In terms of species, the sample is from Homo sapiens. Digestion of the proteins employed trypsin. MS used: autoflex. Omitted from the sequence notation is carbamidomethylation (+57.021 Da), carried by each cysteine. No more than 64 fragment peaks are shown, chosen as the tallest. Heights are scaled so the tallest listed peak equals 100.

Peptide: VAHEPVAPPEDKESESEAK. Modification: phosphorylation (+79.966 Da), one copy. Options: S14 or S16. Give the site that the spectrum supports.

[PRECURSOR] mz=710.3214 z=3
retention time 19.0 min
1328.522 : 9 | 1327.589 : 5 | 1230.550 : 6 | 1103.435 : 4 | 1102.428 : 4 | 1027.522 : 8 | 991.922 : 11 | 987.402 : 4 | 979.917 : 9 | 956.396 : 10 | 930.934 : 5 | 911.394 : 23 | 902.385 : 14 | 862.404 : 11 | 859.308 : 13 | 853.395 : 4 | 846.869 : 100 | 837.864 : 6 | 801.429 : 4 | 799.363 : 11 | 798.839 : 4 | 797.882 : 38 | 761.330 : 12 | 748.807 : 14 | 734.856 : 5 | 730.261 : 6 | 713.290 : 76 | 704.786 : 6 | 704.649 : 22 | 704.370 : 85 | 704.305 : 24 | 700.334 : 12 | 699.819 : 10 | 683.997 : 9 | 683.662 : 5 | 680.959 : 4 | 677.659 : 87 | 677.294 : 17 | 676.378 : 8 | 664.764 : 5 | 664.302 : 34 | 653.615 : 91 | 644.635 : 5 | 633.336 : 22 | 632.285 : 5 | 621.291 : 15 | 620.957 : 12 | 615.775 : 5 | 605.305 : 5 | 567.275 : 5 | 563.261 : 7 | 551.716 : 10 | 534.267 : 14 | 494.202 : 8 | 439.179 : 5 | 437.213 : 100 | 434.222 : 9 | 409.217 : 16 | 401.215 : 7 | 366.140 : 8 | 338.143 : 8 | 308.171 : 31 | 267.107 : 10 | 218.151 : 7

There is a fit between y_4 at 434.222 and y_5 at 563.261 and S14, and none between y_4 at 434.222 and y_5 at 563.261 and S16. The residue carrying it is S14: VAHEPVAPPEDKES[Phospho]ESEAK.

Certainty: 0.99
What each peak is: 437.21 b_4 | 846.87 y_15²⁺ | 653.62 y_17³⁺ | 677.66 precursor-H3PO4³⁺ | 704.37 b_7 | 713.29 y_12²⁺ | 797.88 y_15-H3PO4²⁺ | 664.30 y_12-H3PO4²⁺ | 308.17 b_3 | 704.31 precursor-H2O³⁺ | 911.39 y_16²⁺ | 704.65 precursor-NH3³⁺ | 633.34 b_6 | 677.29 y_18³⁺ | 409.22 a_4 | 902.39 y_16-H2O²⁺ | 534.27 b_5 | 748.81 y_13²⁺ | 859.31 y_7 | 761.33 y_7-H3PO4 | 700.33 b_13²⁺ | 862.40 y_16-H3PO4²⁺ | 991.92 b_18²⁺ | 956.40 b_17²⁺ | 551.72 y_9²⁺ | 267.11 HE internal | 699.82 y_13-H3PO4²⁺ | 979.92 y_17²⁺ | 1328.52 y_11 | 434.22 y_4 | 676.38 a_7 | 494.20 y_8²⁺ | 1027.52 b_10 | 338.14 AHE internal | 563.26 y_5 | 218.15 y_2 | 401.22 b_8²⁺ | 730.26 y_6 | 1230.55 y_11-H3PO4 | 837.86 y_15-H2O²⁺ | 704.79 y_12-NH3²⁺ | 567.28 PPEDK internal | 930.93 y_17-H3PO4²⁺ | 615.78 y_11-H3PO4²⁺ | 664.76 y_11²⁺ | 1327.59 y_12-H3PO4 | 439.18 PPED internal | 632.29 y_6-H3PO4 | 734.86 b_14-H3PO4²⁺ | 1103.44 y_9 13C | 1102.43 y_9 | 987.40 y_8 | 801.43 b_8